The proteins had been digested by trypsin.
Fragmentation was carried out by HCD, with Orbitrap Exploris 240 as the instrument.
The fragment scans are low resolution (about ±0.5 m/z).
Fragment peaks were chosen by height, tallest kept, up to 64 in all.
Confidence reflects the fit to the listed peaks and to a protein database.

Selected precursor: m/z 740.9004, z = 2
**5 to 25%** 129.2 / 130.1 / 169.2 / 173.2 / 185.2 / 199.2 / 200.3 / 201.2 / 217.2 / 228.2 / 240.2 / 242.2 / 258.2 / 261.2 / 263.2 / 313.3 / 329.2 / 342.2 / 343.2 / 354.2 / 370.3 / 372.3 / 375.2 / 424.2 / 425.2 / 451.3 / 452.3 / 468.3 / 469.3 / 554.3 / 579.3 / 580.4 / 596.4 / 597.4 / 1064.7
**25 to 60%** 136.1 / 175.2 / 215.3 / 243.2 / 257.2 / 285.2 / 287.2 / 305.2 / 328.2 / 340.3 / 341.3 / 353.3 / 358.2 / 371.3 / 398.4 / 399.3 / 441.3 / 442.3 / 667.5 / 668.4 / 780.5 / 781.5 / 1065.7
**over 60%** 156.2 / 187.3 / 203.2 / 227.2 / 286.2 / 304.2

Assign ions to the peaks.
b3-H2O	286.2
b3	304.2
y2	227.2
y1	156.2
b2	203.2
a2	175.2
y6	667.5
y7	780.5
y3	340.3
b4-H2O	399.3
y4-NH3	451.3
y4	468.3
y10	1064.7
b2-H2O	185.2
y5	596.4

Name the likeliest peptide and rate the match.
  MATIGNIIAQQIAH (99%)

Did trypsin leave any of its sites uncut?
Missed cleavages: none.

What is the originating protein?
Neprilysin-1 (100577845, A0A7M7GU97), residues 799 to 812.

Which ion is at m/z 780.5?
m/z 780.5, ion y7, the last 7 residues (IAQQIAH), charge 1+.